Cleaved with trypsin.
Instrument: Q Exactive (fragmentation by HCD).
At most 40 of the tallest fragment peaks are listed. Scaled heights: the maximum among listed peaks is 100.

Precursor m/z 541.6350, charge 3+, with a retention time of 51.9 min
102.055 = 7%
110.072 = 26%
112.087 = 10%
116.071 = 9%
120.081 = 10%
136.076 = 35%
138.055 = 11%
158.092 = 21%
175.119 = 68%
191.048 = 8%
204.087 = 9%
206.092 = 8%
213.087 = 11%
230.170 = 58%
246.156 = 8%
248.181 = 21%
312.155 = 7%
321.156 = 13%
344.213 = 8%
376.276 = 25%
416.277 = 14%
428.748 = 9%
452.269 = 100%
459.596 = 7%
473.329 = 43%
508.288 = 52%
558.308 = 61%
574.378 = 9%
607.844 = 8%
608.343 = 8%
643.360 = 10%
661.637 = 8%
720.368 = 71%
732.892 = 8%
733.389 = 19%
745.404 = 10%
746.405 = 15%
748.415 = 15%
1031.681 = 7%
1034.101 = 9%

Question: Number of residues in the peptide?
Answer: Residues: 10.

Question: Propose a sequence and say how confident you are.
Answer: (+229.16)-NSK(+229.16)DPDVAYR 0.99

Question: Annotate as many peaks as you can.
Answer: y1 (175.119), y4 (508.288), y6 (720.368), b1 (344.213), b4^2 (452.269), b6^2 (558.308), b7^2 (607.844), b8^2 (643.360), y1-NH3 (158.092), y2-NH3 (321.156), internal DP (213.087), internal PDV (312.155), imm R-NH3 (112.087), imm Y (136.076), intact tag (230.170), b7^2 M+1 (608.343)